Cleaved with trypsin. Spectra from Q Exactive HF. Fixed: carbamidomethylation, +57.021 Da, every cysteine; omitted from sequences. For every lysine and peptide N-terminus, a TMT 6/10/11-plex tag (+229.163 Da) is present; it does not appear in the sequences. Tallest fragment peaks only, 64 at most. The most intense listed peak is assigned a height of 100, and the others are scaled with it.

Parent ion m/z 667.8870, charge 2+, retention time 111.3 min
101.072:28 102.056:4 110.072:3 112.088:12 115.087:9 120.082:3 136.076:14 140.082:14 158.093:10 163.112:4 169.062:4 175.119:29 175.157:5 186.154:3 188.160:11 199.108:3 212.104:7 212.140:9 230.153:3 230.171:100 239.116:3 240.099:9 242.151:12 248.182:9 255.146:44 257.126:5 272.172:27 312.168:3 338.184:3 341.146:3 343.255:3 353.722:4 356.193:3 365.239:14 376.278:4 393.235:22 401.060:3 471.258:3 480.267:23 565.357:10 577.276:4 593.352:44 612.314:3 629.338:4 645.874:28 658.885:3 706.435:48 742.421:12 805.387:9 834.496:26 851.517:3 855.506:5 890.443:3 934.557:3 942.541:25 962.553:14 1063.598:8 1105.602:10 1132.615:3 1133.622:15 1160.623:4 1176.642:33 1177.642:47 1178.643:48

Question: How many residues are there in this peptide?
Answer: Its length is 9 residues.

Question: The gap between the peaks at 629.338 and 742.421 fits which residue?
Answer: The gap is 113.083, which matches leucine or isoleucine (L/I), residue mass 113.084.

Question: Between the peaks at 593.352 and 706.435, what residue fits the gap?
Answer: The residue mass of leucine or isoleucine (L/I) is 113.084, which matches the gap of 113.083.

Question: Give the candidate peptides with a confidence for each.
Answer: YSILQQTPR, firm

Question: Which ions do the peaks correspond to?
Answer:
101.072 → immonium Q
112.088 → immonium R-NH3
136.076 → immonium Y
158.093 → y1-NH3
175.119 → y1
199.108 → int(TP)
230.171 → whole tag
242.151 → int(LQ)
255.146 → y2-NH3
257.126 → int(QQ)
272.172 → y2
356.193 → y3-NH3
365.239 → a1
393.235 → b1
471.258 → int(LQQT)
480.267 → b2
565.357 → a3
593.352 → b3
612.314 → y5-NH3
629.338 → y5
658.885 → parent-H2O++
706.435 → b4
742.421 → y6
834.496 → b5
855.506 → y7
934.557 → a6
942.541 → y8
962.553 → b6
1063.598 → b7